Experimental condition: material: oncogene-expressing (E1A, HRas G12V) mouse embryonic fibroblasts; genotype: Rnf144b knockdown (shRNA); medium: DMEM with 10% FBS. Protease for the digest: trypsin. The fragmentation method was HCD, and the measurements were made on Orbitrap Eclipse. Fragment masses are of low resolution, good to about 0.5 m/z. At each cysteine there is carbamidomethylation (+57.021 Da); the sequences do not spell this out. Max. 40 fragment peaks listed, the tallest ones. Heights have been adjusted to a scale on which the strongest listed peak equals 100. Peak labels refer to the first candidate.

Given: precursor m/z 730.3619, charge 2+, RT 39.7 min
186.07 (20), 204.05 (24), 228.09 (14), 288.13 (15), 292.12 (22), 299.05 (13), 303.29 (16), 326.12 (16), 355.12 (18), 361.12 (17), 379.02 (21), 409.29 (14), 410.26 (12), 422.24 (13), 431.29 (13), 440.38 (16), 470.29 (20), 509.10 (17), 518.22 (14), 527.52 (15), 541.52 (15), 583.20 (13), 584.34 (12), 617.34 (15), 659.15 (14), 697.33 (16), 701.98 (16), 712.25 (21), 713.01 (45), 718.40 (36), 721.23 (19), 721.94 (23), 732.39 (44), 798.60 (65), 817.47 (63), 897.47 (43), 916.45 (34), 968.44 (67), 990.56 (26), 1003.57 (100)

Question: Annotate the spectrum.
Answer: 470.29 y4; 583.20 y5 +L; 697.33 y6 +N; 798.60 y7 +T; 897.47 y8 +V; 968.44 y9 +A; 541.52 y10 2+ +L; 292.12 b2 +MC; 379.02 b3 +S; 990.56 b9; 361.12 b3-H2O; 721.23 p-H2O 2+

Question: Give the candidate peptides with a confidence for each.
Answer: MCSLAVTNLGTHR
Chance of being right: 99%
Other possibilities: -

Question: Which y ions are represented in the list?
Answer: y4, y5, y6, y7, y8, y9 and y10.